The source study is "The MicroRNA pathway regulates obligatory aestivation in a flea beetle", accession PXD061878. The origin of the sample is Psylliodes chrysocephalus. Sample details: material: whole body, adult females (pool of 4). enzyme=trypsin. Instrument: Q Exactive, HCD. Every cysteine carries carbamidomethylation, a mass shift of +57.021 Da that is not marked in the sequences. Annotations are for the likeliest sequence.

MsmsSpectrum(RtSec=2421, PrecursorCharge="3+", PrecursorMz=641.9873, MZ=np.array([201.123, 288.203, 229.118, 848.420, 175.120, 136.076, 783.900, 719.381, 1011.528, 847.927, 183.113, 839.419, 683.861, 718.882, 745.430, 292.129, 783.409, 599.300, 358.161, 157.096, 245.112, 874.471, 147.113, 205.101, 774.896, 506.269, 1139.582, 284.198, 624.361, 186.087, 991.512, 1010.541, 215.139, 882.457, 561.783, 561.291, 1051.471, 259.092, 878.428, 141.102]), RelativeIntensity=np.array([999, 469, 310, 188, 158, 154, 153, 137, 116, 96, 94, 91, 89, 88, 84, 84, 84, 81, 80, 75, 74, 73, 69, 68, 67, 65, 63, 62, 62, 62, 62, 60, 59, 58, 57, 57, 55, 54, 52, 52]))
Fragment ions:
175.120 y1
288.203 y2
745.430 y7
874.471 y8
1011.528 y9
506.269 y9++
1139.582 y10
683.861 y12++
719.381 y13++
783.900 y14++
848.420 y15++
229.118 b2
358.161 b3
561.291 y10-H2O++
561.783 y10-NH3++
774.896 y14-H2O++
839.419 y15-H2O++
201.123 a2
186.087 int. AN
215.139 int. TL
259.092 int. EE
Proposed sequence: DLEEANIQHEGTLAN[Deamidated]LR
P(correct): 0.98
Formula: C80H130N24O31
Precursor error: +3.5 ppm